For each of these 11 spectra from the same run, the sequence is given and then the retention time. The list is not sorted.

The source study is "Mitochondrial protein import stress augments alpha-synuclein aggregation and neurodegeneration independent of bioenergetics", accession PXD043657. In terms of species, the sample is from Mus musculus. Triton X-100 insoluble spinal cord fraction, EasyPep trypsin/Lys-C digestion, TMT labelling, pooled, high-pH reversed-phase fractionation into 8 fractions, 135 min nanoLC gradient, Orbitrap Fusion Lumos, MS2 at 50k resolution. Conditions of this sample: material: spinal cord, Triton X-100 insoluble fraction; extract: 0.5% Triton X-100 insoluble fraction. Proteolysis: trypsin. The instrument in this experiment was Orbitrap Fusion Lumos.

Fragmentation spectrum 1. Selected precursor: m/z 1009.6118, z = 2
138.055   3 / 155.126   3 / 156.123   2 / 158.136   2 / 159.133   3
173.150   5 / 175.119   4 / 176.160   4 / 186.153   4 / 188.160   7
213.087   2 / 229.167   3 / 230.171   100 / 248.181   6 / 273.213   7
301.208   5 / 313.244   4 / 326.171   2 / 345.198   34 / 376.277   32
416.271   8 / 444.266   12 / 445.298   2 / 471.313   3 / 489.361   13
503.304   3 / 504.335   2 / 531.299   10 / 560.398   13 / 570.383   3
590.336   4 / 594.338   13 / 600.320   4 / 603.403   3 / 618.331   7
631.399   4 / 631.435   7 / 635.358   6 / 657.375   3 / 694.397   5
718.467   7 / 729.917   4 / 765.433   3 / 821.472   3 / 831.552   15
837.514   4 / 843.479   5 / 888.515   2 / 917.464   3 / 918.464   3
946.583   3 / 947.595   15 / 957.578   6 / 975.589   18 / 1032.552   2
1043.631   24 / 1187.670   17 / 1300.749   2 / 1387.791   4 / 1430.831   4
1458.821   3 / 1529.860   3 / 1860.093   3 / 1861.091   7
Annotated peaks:
- 376.277: y1
- 489.361: y2
- 560.398: y3
- 631.435: y4
- 718.467: y5
- 831.552: y6
- 946.583: y7
- 1043.631: y8
- 837.514: y12(2+)
- 345.198: b1
- 444.266: b2
- 531.299: b3
- 618.331: b4
- 975.589: b5
- 1187.670: b7
- 594.338: b7(2+)
- 1300.749: b8
- 1387.791: b9
- 694.397: b9(2+)
- 1458.821: b10
- 729.917: b10(2+)
- 1529.860: b11
- 765.433: b11(2+)
- 600.320: b4-H2O
- 957.578: b5-H2O
- 503.304: a3
- 590.336: a4
- 947.595: a5
- 1430.831: a10
- 213.087: PD internal
- 326.171: PDL internal
- 445.298: SK[TMT6plex] internal
- 631.399: VSSK[TMT6plex] internal
- 657.375: SK[TMT6plex]PD internal
- 230.171: intact tag
Candidate sequences:
- [TMT6plex]-DVSSK[TMT6plex]PDLSAALK[TMT6plex] (near certain)
Recorded at 87.9 min

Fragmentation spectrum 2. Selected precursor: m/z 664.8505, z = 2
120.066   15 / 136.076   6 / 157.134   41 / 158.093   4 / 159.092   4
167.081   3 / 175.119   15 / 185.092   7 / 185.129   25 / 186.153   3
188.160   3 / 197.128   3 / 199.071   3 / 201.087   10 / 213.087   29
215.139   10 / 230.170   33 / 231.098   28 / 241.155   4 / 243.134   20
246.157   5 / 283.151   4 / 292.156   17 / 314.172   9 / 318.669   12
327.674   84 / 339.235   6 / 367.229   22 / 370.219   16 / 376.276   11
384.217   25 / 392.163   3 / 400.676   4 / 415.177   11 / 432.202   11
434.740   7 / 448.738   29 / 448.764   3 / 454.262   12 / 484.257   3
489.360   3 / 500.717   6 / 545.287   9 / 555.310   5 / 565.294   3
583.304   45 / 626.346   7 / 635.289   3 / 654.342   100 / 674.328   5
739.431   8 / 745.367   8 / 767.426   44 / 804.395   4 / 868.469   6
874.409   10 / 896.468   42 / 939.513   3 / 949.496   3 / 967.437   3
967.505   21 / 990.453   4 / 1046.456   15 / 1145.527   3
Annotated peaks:
- 120.066: y1
- 367.229: b1
- 454.262: b2
- 583.304: b3
- 654.342: b4
- 767.426: b5
- 384.217: b5(2+)
- 896.468: b6
- 448.738: b6(2+)
- 967.505: b7
- 484.257: b7(2+)
- 231.098: y2-H2O
- 565.294: b3-H2O
- 949.496: b7-H2O
- 339.235: a1
- 555.310: a3
- 626.346: a4
- 739.431: a5
- 868.469: a6
- 939.513: a7
- 157.134: AL-CO internal
- 185.129: AL internal
- 201.087: EA internal
- 215.139: LE-CO internal
- 243.134: LE internal
- 314.172: EAL internal
- 230.170: intact tag
Candidate sequences:
- [TMT6plex]-HSEALEALET (near certain)
Recorded at 69.7 min

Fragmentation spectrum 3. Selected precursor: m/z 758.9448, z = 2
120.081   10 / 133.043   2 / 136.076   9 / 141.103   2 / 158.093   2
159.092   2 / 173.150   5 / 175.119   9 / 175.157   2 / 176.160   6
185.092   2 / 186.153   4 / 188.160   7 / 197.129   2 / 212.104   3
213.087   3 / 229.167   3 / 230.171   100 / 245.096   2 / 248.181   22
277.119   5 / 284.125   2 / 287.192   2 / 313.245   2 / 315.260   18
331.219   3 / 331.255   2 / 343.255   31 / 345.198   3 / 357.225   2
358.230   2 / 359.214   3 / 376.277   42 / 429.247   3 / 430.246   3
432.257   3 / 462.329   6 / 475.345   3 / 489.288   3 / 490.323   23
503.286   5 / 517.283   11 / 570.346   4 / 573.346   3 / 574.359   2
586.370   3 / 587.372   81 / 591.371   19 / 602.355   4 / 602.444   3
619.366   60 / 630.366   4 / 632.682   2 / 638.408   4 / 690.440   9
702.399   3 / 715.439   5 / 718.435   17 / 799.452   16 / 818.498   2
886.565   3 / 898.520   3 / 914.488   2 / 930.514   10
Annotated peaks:
- 376.277: y1
- 587.372: y3
- 702.399: y4
- 799.452: y5
- 898.520: y6
- 343.255: b1
- 490.323: b2
- 619.366: b3
- 718.435: b4
- 930.514: b6
- 570.346: y3-NH3
- 315.260: a1
- 462.329: a2
- 591.371: a3
- 690.440: a4
- 185.092: PD-CO internal
- 197.129: VP internal
- 212.104: PN internal
- 213.087: PD internal
- 277.119: FE internal
- 120.081: F immonium
- 230.171: intact tag
Candidate sequences:
- [TMT6plex]-LFEVPDPNK[TMT6plex] (near certain)
Recorded at 97.1 min

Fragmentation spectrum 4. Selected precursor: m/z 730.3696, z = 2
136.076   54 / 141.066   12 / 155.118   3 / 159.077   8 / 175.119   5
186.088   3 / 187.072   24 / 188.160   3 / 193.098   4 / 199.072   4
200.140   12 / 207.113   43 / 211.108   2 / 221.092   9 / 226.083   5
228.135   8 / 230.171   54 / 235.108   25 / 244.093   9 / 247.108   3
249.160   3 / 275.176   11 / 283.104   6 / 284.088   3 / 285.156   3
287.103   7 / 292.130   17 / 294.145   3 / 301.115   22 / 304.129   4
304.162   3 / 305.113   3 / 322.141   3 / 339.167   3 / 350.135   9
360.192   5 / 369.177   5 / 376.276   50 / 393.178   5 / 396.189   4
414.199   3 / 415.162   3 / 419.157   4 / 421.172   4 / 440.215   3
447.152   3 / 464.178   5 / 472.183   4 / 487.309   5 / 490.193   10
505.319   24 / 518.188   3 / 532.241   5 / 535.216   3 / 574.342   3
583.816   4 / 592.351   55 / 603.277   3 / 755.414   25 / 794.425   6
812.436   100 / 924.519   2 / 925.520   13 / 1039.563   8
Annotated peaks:
- 376.276: y1
- 505.319: y2
- 592.351: y3
- 755.414: y4
- 812.436: y5
- 925.520: y6
- 1039.563: y7
- 235.108: b2
- 292.130: b3
- 421.172: b4
- 535.216: b5
- 487.309: y2-H2O
- 574.342: y3-H2O
- 794.425: y5-H2O
- 518.188: b5-NH3
- 207.113: a2
- 393.178: a4
- 159.077: GE-CO internal
- 187.072: GE internal
- 193.098: YG-CO internal
- 200.140: NI-CO internal
- 221.092: YG internal
- 226.083: EN-H2O internal
- 228.135: NI internal
- 244.093: EN internal
- 283.104: GEN-H2O internal
- 285.156: NIG internal
- 301.115: GEN internal
- 350.135: YGE internal
- 414.199: GENI internal
- 464.178: YGEN internal
- 136.076: Y immonium
- 230.171: intact tag
Candidate sequences:
- AYGENIGYSEK[TMT6plex] (near certain)
Recorded at 56.7 min

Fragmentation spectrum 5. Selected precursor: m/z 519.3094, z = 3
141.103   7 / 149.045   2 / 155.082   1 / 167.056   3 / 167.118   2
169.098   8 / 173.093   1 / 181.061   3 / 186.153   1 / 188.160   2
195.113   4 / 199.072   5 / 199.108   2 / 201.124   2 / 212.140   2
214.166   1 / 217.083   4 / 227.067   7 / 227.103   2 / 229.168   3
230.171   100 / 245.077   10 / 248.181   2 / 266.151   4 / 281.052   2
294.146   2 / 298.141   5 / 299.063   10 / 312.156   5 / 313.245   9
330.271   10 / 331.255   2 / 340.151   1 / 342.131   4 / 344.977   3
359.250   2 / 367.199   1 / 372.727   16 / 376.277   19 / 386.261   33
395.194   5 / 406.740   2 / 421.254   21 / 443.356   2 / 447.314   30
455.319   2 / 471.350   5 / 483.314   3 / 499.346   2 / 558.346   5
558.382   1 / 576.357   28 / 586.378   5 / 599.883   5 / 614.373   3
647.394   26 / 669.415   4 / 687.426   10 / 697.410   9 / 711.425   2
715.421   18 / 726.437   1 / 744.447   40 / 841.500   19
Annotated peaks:
- 376.277: y1
- 447.314: y2
- 576.357: y3
- 647.394: y4
- 744.447: y5
- 372.727: y5(2+)
- 841.500: y6
- 421.254: y6(2+)
- 599.883: y7(2+)
- 245.077: b2
- 715.421: b4
- 406.740: b5(2+)
- 359.250: y1-NH3
- 558.346: y3-H2O
- 726.437: y5-H2O
- 227.067: b2-H2O
- 340.151: b3-H2O
- 697.410: b4-H2O
- 217.083: a2
- 687.426: a4
- 141.103: PA-CO internal
- 167.118: PP-CO internal
- 169.098: PA internal
- 195.113: PP internal
- 266.151: PPA internal
- 298.141: PAE internal
- 395.194: PPAE internal
- 443.356: IK[TMT6plex]-CO internal
- 455.319: K[TMT6plex]P internal
- 471.350: IK[TMT6plex] internal
- 586.378: DIK[TMT6plex] internal
- 230.171: intact tag
Candidate sequences:
- EDIK[TMT6plex]PPAEAK[TMT6plex] (near certain)
Recorded at 51.9 min

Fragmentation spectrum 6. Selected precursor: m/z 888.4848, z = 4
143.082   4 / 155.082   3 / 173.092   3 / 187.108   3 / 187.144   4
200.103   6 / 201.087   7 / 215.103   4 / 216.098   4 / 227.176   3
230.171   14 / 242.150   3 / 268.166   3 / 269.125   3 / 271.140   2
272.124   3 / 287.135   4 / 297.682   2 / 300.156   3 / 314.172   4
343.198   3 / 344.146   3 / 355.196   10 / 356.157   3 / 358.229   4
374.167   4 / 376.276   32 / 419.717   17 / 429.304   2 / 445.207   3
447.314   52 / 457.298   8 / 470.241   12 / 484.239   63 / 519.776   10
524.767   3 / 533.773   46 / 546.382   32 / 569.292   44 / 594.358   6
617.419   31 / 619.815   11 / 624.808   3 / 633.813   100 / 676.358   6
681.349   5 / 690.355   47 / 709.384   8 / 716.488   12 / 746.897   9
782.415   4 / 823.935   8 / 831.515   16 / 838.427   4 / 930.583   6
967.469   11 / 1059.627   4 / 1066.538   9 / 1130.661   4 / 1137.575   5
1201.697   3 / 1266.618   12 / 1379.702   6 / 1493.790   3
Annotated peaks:
- 376.276: y1
- 447.314: y2
- 546.382: y3
- 617.419: y4
- 716.488: y5
- 831.515: y6
- 930.583: y7
- 1059.627: y8
- 1130.661: y9
- 1201.697: y10
- 358.229: b1
- 457.298: b2
- 594.358: b3
- 297.682: b3(2+)
- 709.384: b4
- 355.196: b4(2+)
- 838.427: b5
- 419.717: b5(2+)
- 967.469: b6
- 484.239: b6(2+)
- 1066.538: b7
- 533.773: b7(2+)
- 1137.575: b8
- 569.292: b8(2+)
- 1266.618: b9
- 633.813: b9(2+)
- 1379.702: b10
- 690.355: b10(2+)
- 746.897: b11(2+)
- 782.415: b12(2+)
- 524.767: b7-H2O(2+)
- 624.808: b9-H2O(2+)
- 681.349: b10-H2O(2+)
- 823.935: b13-H2O(2+)
- 429.304: a2
- 143.082: AA internal
- 155.082: AT-H2O internal
- 173.092: AT internal
- 187.108: VD-CO internal
- 200.103: QA internal
- 201.087: AE internal
- 215.103: VD internal
- 216.098: SQ internal
- 227.176: LL internal
- 242.150: LQ internal
- 269.125: QAS-H2O internal
- 271.140: QAA internal
- 272.124: AAE internal
- 287.135: QAS internal
- 300.156: EVA internal
- 314.172: AEL internal
- 343.198: TLQ internal
- 344.146: EVD internal
- 374.167: QASS internal
- 230.171: intact tag
Candidate sequences:
- [TMT6plex]-QVHDEEVAELLATLQASSQAAAEVDVAVAK[TMT6plex] (near certain)
Recorded at 128.8 min

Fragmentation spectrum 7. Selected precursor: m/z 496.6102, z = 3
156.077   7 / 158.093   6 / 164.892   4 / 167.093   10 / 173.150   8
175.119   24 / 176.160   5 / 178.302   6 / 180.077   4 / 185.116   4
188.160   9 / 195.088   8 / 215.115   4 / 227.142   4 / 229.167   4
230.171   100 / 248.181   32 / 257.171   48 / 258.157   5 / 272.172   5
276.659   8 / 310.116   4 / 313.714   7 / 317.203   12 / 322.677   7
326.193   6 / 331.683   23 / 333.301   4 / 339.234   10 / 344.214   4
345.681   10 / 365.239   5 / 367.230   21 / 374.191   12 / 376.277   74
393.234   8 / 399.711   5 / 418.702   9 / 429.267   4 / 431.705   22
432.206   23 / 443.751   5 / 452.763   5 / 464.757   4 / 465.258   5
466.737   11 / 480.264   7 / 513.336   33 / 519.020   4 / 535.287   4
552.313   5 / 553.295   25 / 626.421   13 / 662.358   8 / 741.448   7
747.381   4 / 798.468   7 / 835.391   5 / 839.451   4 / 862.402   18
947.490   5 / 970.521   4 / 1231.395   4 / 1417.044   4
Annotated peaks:
- 376.277: y1
- 513.336: y2
- 257.171: y2(2+)
- 626.421: y3
- 313.714: y3(2+)
- 741.448: y4
- 798.468: y5
- 367.230: b1
- 553.295: b3
- 345.681: b4(2+)
- 747.381: b5
- 374.191: b5(2+)
- 862.402: b6
- 431.705: b6(2+)
- 535.287: b3-H2O
- 339.234: a1
- 167.093: GH-CO internal
- 195.088: GH internal
- 310.116: HGD internal
- 230.171: intact tag
- 432.206: b6(2+) isotope
Candidate sequences:
- [TMT6plex]-HEGHGDLHK[TMT6plex] (near certain)
Recorded at 14.2 min

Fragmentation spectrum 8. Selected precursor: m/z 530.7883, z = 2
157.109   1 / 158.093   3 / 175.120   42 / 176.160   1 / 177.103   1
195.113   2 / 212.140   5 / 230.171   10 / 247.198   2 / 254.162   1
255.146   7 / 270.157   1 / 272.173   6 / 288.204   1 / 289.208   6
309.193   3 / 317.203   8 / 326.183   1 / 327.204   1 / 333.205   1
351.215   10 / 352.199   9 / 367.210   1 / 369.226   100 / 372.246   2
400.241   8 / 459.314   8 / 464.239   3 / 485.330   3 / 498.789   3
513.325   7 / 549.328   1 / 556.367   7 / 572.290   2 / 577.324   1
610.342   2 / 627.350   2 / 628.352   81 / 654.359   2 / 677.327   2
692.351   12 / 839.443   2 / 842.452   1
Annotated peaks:
- 175.120: y1
- 272.173: y2
- 369.226: y3
- 317.203: b1
- 464.239: b2
- 577.324: b3
- 692.351: b4
- 157.109: y1-H2O
- 158.093: y1-NH3
- 254.162: y2-H2O
- 255.146: y2-NH3
- 351.215: y3-H2O
- 352.199: y3-NH3
- 400.241: b2-CH4SO
- 513.325: b3-CH4SO
- 628.352: b4-CH4SO
- 289.208: a1
- 549.328: a3
- 498.789: parent-CH4SO(2+)
- 195.113: PP internal
- 230.171: intact tag
Candidate sequences:
- [TMT6plex]-SM[Oxidation]IDPPR (near certain)
Recorded at 31.9 min

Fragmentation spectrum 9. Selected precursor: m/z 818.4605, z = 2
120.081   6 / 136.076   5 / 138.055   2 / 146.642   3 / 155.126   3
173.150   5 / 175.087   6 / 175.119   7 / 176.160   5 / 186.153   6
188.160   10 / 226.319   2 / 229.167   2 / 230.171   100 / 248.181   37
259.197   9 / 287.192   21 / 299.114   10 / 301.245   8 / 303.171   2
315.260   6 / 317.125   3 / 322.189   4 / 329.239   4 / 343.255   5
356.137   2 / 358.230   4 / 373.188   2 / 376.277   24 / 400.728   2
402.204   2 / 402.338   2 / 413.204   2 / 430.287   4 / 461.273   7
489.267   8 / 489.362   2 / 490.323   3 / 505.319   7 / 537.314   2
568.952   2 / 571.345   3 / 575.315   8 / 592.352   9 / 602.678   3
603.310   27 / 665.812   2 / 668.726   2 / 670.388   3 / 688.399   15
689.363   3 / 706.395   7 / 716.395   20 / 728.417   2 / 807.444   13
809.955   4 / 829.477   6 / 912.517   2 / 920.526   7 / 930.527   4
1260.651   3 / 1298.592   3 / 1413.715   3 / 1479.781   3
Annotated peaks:
- 376.277: y1
- 505.319: y2
- 592.352: y3
- 706.395: y4
- 807.444: y5
- 920.526: y6
- 287.192: b1
- 489.267: b2
- 603.310: b3
- 716.395: b4
- 829.477: b5
- 930.527: b6
- 1260.651: b9
- 689.363: y4-NH3
- 912.517: b6-H2O
- 259.197: a1
- 461.273: a2
- 575.315: a3
- 688.399: a4
- 809.955: parent-NH3(2+)
- 230.171: intact tag
Candidate sequences:
- [TMT6plex]-GW[Oxidation]NILTNSEK[TMT6plex] (very likely)
Recorded at 78.7 min

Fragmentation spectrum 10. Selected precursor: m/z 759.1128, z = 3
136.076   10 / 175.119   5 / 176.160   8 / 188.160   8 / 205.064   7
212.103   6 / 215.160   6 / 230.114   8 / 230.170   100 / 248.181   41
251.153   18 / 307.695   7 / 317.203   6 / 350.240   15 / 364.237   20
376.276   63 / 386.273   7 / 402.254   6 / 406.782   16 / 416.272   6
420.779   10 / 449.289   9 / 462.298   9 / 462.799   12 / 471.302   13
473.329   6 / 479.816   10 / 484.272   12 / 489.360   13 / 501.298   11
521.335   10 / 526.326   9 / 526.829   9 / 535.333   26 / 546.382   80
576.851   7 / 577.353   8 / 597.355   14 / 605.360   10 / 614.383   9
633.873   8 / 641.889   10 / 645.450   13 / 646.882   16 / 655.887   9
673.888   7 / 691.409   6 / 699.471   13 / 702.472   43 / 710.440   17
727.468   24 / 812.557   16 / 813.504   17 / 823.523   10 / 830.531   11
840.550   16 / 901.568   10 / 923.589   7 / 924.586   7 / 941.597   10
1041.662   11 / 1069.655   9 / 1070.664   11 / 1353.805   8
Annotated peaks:
- 376.276: y1
- 489.360: y2
- 546.382: y3
- 645.450: y4
- 702.472: y5
- 830.531: y6
- 901.568: y7
- 386.273: b1
- 501.298: b2
- 251.153: b2(2+)
- 614.383: b3
- 307.695: b3(2+)
- 727.468: b4
- 364.237: b4(2+)
- 840.550: b5
- 420.779: b5(2+)
- 941.597: b6
- 471.302: b6(2+)
- 1069.655: b7
- 535.333: b7(2+)
- 813.504: y6-NH3
- 484.272: b2-NH3
- 597.355: b3-NH3
- 710.440: b4-NH3
- 823.523: b5-NH3
- 923.589: b6-H2O
- 462.298: b6-H2O(2+)
- 526.326: b7-H2O(2+)
- 699.471: a4
- 812.557: a5
- 1041.662: a7
- 205.064: M[Oxidation]G internal
- 212.103: TQ-H2O internal
- 230.114: TQ internal
- 230.170: intact tag
- 526.829: b7-H2O(2+) isotope
- 924.586: b6-H2O isotope
- 1070.664: b7 isotope
Candidate sequences:
- [TMT6plex]-RDILITQM[Oxidation]GTAQGVGLK[TMT6plex] (near certain)
Recorded at 76.9 min

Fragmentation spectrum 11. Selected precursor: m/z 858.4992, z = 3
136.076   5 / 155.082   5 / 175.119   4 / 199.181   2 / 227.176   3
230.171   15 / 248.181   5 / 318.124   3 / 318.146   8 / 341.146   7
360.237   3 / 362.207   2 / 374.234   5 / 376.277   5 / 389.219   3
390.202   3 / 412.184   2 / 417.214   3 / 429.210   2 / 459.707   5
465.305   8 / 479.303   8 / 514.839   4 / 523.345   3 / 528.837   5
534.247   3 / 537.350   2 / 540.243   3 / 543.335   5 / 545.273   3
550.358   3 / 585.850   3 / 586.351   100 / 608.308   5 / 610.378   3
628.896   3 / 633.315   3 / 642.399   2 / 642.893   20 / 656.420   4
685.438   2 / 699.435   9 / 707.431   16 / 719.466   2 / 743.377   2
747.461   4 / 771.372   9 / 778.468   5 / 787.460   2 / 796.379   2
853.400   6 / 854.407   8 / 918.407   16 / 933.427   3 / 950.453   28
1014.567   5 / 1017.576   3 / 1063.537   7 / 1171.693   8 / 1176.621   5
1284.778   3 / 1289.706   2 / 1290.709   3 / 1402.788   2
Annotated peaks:
- 175.119: y1
- 534.247: y4
- 633.315: y5
- 796.379: y6
- 853.400: y7
- 950.453: y8
- 1063.537: y9
- 1176.621: y10
- 1289.706: y11
- 1402.788: y12
- 390.202: b1
- 747.461: b2
- 374.234: b2(2+)
- 479.303: b4(2+)
- 528.837: b5(2+)
- 1171.693: b6
- 586.351: b6(2+)
- 1284.778: b7
- 642.893: b7(2+)
- 699.435: b8(2+)
- 318.124: y2-NH3
- 933.427: y8-NH3
- 362.207: a1
- 719.466: a2
- 155.082: PG internal
- 199.181: IL-CO internal
- 227.176: IL internal
- 318.146: PGY internal
- 417.214: PGYV internal
- 545.273: PGYVQ internal
- 136.076: Y immonium
- 230.171: intact tag
- 1290.709: y11 isotope
Candidate sequences:
- [TMT6plex]-C[Carbamidomethyl]K[TMT6plex]PLVDILILPGYVQAC[Carbamidomethyl]R (near certain)
Recorded at 118.2 min